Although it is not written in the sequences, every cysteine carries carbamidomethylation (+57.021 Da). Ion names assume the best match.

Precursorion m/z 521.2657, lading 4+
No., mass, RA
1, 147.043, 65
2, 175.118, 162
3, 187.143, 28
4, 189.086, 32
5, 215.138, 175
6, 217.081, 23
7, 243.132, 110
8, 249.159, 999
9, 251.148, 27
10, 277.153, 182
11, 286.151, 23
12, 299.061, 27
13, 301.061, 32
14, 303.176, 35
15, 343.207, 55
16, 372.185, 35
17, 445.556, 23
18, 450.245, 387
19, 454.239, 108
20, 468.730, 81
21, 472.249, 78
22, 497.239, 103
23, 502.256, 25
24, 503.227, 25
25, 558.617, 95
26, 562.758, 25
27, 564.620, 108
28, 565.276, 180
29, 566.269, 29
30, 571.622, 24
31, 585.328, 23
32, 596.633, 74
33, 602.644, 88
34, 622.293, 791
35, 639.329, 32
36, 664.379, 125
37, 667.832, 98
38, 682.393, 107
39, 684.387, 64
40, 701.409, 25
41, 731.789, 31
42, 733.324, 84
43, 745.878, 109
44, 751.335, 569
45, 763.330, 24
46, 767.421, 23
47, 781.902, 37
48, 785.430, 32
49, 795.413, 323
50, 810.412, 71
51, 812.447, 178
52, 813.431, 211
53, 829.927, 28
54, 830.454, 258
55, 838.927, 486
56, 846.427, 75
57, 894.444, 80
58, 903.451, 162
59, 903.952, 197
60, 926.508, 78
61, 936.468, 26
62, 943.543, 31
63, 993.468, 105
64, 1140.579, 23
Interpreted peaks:
a2	249.159
y5	622.293
y6	751.335
y13++	838.927
y3	450.245
y12++	795.413
y14++ isotope	903.952
b2	277.153
y4	565.276
internal LE-CO	215.138
y1	175.118
y14++	903.451
internal LE	243.132
y11++	745.878
y7	993.468
y7++	497.239
y10++	667.832
y6-H2O	733.324
y14-H2O++	894.444
internal ESVR	472.249
internal SVR	343.207
internal K(gg)E	372.185
y2	303.176
internal ES-CO	189.086
y13-H2O++	829.927
y8++	562.758
internal MK(gg)E	503.227
internal ES	217.081
y10+++	445.556
y2-NH3	286.151
Top candidate: YLESVRPLMK(gg)EGDFQR
ID confidence: 99%
Lower-ranked matches: nothing close
Modified residues: a diglycine remnant of ubiquitin on K10
Molecular formula: C91H144N26O28S
Error: -1.3 ppm
Intensity explained: 71%
Bond coverage: 13 of 15
Protein: Carnitine O-palmitoyltransferase 1, liver isoform (Cpt1a, P97742)
Location: 186-201
Organism: Mus musculus
Measured neutral mass: 2081.034 Da

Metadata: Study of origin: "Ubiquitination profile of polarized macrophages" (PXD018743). Sampled organism(s): Mus musculus. Sample conditions: material: macrophages; treatment: vehicle (PBS); extract: K-ε-GG ubiquitin remnant peptide enrichment. Protease for the digest: trypsin. MS2 spectra: HCD, acquired on Q Exactive.